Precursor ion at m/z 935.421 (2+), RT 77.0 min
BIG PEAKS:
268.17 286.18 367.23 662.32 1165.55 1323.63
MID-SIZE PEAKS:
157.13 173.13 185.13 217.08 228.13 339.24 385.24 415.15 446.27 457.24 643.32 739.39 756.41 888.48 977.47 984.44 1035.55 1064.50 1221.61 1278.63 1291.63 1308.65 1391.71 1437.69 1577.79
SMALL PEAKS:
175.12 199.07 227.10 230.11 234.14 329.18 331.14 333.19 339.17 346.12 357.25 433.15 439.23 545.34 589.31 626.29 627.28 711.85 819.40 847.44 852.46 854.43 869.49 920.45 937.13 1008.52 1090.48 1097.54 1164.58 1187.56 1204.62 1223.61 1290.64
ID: ESSEESGEFDDLVSALR (99%)
Mods: none | Molecular formula: C77H120N20O34 | Theoretical neutral mass: 1868.8276 Da | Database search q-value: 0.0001 | Protein: Disheveled-associated activator of morphogenesis 1 (Daam1, A0A8I6GM04) | Protein's organism: Rattus norvegicus | Observed mass: 1868.827 Da
Peak annotations:
mz,ion
175.12,y1
446.27,y4
545.34,y5
888.48,y8
1035.55,y9
1164.58,y10
1221.61,y11
1308.65,y12
1437.69,y13
217.08,b2
433.15,b4
1290.64,y12-H2O
199.07,b2-H2O
415.15,b4-H2O

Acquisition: organism=Rattus norvegicus. The sample: strain: Sprague-Dawley; material: primary hippocampal neurons; extract: streptavidin pull-down of biotinylated proteins. The sample was digested using trypsin. Precursor fragmentation: HCD.